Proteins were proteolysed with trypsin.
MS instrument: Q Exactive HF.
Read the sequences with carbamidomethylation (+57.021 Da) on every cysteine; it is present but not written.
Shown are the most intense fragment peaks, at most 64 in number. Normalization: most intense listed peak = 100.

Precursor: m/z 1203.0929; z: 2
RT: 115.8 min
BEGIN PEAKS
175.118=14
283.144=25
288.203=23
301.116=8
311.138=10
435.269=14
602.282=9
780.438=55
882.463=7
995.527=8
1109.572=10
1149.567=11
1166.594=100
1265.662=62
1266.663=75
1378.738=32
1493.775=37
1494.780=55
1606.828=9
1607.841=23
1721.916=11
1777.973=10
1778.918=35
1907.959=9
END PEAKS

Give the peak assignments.
175.12  y1
288.20  y2
435.27  y3
780.44  y6
995.53  y8
1109.57  y9
1166.59  y10
1265.66  y11
1378.74  y12
1493.78  y13
311.14  b2
1149.57  y10-NH3
283.14  a2
301.12  EGN internal
1266.66  y11 M+1
1494.78  y13 M+1

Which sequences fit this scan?
FYSTEGNLDIVGNNTPTFFLR
ID confidence: 99%

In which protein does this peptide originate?
Catalase (NMQ05_17620, A0ACD4B5A3, Microbacterium maritypicum), residues 114 to 134.

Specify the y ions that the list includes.
y1, y2, y3, y6, y8, y9, y10, y11, y12 and y13.